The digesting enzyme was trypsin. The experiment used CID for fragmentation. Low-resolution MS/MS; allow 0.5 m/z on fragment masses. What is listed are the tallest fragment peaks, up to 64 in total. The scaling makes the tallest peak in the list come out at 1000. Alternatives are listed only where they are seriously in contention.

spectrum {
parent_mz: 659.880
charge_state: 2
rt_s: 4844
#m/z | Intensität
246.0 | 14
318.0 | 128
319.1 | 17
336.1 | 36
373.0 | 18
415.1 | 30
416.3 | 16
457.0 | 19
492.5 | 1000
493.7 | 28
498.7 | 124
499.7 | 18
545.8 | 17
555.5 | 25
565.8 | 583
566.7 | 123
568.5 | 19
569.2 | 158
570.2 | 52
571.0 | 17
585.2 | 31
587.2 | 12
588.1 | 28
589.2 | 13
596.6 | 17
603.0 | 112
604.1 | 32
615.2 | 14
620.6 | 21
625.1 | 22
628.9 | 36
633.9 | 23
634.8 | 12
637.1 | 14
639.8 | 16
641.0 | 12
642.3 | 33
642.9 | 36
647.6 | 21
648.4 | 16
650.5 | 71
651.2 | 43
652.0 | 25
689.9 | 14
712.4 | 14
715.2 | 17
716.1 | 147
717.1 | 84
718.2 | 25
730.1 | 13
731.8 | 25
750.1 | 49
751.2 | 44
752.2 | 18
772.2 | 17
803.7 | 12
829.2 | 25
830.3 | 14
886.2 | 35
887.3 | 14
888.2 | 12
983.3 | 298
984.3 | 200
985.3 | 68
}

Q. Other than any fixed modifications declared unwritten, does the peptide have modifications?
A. No reportable modification.

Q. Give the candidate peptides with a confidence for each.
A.
#1 TSFPGLFPLLAR, probability 99%

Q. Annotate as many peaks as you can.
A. 318.0 (b3-H2O), 336.1 (b3), 492.5 (y9 2+), 565.8 (y10 2+), 569.2 (y5), 570.2 (y5 isotope), 585.2 (b6-H2O), 603.0 (b6), 604.1 (b6 isotope), 716.1 (y6), 717.1 (y6 isotope), 750.1 (b7), 886.2 (y8), 887.3 (y8 isotope), 983.3 (y9), 984.3 (y9 isotope)